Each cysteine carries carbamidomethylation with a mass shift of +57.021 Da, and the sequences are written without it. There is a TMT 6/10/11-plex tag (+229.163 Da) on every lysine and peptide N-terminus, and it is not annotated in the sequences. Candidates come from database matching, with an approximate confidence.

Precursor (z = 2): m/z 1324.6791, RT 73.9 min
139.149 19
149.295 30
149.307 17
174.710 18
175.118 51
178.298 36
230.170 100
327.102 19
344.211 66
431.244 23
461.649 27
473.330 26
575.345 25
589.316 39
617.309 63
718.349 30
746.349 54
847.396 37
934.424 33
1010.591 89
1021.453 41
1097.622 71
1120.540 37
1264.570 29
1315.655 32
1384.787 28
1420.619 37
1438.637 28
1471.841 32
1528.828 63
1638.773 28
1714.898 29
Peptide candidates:
1. NSGEETSSVGSSSISPGPLASLSLR (0.99)
Theoretical neutral mass: 2647.3504 Da
Backbone bonds with an ion: 14 of 24
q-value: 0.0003
Source protein: PHD finger protein 3 (Phf3, B2RQG2)
Location: 1515-1539
Neutral mass: 2647.344 Da
Order taken from the database: G3-E4, G10-S11, P16-A20, S21-L24
Assignments: {"y1": 175.118, "intact tag": 230.170, "b1": 344.211, "b2": 431.244, "y5": 575.345, "a4": 589.316, "b4": 617.309, "b5": 746.349, "b6": 847.396, "b7": 934.424, "y10": 1010.591, "b8": 1021.453, "y11": 1097.622, "b9": 1120.540, "b11": 1264.570, "precursor-H2O²⁺": 1315.655, "y14": 1384.787, "b13-H2O": 1420.619, "b13": 1438.637, "y16": 1528.828, "b15": 1638.773}

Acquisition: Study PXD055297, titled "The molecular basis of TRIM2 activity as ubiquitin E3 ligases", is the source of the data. The study covers Homo sapiens and Mus musculus. Digestion protease: trypsin. The fragments were produced by HCD.